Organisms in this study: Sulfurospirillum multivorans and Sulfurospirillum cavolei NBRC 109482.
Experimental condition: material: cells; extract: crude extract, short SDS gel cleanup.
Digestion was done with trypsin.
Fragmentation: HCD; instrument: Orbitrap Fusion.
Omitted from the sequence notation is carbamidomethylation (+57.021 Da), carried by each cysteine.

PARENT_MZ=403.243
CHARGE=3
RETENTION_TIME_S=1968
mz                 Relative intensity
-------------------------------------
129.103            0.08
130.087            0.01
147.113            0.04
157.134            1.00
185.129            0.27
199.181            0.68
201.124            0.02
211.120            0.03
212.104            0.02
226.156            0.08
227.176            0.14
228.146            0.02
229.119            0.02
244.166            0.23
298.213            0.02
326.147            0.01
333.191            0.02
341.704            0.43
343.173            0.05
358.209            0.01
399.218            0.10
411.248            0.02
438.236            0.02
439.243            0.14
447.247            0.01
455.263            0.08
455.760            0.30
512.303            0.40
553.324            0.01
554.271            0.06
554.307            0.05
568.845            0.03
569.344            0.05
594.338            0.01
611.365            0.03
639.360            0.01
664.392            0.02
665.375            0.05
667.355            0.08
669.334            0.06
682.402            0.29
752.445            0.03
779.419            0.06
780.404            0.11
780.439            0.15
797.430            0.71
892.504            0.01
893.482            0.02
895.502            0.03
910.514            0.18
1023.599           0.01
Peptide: ALLIDARPNPK, almost certain, 99%
Modified residues: none | Formula: C54H94N16O15 | Bonds covered: 10 of 10 | Measured neutral mass: 1206.707 Da
Explained peaks: y1-H2O 129.103, y1-NH3 130.087, y1 147.113, a2 157.134, b2 185.129, LL-CO internal 199.181, ID-CO internal 201.124, PN internal 212.104, y2-H2O 226.156, LL internal 227.176, AR internal 228.146, ID internal 229.119, y2 244.166, b3 298.213, y6-NH3(2+) 333.191, y6(2+) 341.704, DAR internal 343.173, y3 358.209, y7(2+) 399.218, y4-NH3 438.236, ARPN internal 439.243, y8-NH3(2+) 447.247, y4 455.263, y8(2+) 455.760, y9(2+) 512.303, y10(2+) 568.845, y5-NH3 594.338, y5 611.365, y6-NH3 665.375, y6 682.402, y7-H2O 779.419, y7-NH3 780.404, y7 797.430, y8-H2O 892.504, y8-NH3 893.482, y8 910.514, y9 1023.599